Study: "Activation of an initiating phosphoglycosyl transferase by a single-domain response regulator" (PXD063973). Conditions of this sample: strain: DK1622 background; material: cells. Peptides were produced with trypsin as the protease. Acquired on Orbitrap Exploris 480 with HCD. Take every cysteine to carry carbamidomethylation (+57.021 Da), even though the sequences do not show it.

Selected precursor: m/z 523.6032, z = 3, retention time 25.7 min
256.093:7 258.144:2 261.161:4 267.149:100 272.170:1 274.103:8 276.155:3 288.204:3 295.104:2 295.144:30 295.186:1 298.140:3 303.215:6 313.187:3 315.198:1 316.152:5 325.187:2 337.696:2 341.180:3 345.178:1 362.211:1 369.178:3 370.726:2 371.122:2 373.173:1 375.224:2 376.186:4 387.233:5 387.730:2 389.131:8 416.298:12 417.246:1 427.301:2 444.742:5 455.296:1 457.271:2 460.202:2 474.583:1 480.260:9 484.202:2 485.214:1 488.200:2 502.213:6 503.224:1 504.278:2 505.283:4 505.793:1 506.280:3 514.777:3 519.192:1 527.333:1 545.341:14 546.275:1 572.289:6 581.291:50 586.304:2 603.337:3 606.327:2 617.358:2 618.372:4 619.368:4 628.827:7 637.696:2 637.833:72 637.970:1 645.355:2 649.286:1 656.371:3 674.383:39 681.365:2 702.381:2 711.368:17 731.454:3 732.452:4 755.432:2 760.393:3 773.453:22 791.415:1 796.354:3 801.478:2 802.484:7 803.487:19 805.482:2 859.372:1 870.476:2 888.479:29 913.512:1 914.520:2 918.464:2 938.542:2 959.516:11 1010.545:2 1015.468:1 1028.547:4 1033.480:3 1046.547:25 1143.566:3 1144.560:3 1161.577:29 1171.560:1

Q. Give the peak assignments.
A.
| m/z | ion |
|---|---|
| 256.093 | int(DSA-H2O) |
| 261.161 | int(FI) |
| 267.149 | a2 |
| 274.103 | int(DSA) |
| 295.144 | b2 |
| 298.140 | int(IDS-H2O) |
| 303.215 | y2 |
| 316.152 | int(IDS) |
| 337.696 | y5^2 |
| 373.173 | int(SADV) |
| 376.186 | int(FID) |
| 387.233 | y6^2 |
| 389.131 | int(DSAD) |
| 416.298 | y3 |
| 444.742 | y7^2 |
| 474.583 | y12^3 |
| 480.260 | y8^2 |
| 514.777 | y9-H2O^2 |
| 527.333 | y4-H2O |
| 545.341 | y4 |
| 572.289 | y10-H2O^2 |
| 581.291 | y10^2 |
| 628.827 | y11-H2O^2 |
| 637.833 | y11^2 |
| 656.371 | y5-H2O |
| 674.383 | y5 |
| 711.368 | y12^2 |
| 773.453 | y6 |
| 796.354 | b7 |
| 870.476 | y7-H2O |
| 888.479 | y7 |
| 959.516 | y8 |
| 1046.547 | y9 |
| 1143.566 | y10-H2O |
| 1144.560 | y10-H2O 13C |
| 1161.577 | y10 |

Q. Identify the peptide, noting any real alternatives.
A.
* FFIDSADVEEIRK (high, 99%)